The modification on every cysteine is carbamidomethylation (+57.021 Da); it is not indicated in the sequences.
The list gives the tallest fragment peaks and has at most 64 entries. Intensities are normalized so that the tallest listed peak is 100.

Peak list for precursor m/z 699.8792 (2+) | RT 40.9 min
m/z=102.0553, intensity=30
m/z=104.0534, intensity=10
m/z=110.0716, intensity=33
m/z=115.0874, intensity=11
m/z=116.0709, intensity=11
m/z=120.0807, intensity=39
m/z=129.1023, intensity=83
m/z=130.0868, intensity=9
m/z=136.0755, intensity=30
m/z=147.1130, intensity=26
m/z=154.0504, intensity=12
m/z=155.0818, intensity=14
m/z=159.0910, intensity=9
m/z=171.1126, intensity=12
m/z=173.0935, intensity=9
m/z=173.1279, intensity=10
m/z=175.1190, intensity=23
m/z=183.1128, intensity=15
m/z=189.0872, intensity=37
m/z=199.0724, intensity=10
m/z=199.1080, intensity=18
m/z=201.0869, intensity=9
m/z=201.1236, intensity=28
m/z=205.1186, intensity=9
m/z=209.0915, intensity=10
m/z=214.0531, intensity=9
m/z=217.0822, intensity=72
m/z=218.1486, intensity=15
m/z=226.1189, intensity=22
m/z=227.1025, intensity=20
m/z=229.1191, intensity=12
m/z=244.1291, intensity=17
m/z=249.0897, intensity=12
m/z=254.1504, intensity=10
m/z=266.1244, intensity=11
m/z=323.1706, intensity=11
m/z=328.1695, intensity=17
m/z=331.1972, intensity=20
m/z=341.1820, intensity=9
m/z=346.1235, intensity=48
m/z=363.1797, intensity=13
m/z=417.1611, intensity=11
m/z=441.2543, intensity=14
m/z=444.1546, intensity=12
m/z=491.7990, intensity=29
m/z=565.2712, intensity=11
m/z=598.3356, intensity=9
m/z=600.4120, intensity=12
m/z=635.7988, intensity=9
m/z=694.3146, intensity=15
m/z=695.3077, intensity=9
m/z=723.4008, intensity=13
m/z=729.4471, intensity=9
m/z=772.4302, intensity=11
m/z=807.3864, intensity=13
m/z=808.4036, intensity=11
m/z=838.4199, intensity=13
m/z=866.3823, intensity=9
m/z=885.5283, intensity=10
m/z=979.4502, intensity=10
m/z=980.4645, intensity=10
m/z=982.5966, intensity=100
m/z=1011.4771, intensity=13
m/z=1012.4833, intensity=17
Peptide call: SEEAPGVEGLGLLK, firm, 99%
Modified residues: none
Elemental formula: C61H103N15O22
Theoretical neutral mass: 1397.7402 Da
Precursor mass error: +2.6 ppm
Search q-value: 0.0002
Protein: Imidazole glycerol phosphate synthase subunit HisH (hisH, B0MA10)
Location: 89-102
Neutral mass: 1397.744 Da
Peak assignments:
- 982.5966: y10
- 129.1023: y1-H2O
- 217.0822: b2
- 346.1235: b3
- 189.0872: a2
- 102.0553: imm E
- 491.7990: y10++
- 147.1130: y1
- 226.1189: int(APG)
- 600.4120: y6
- 417.1611: b4
- 885.5283: y9
- 199.0724: b2-H2O
- 254.1504: int(PGV)
- 729.4471: y7
- 130.0868: y1-NH3

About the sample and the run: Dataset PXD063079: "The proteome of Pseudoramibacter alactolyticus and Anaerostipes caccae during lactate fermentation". Species listed for the study: Anaerostipes caccae and Pseudoramibacter alactolyticus. Sample details: material: cells; time: mid-exponential phase. Protein digestion was performed with trypsin. The fragmentation method was HCD, and the measurements were made on Q Exactive.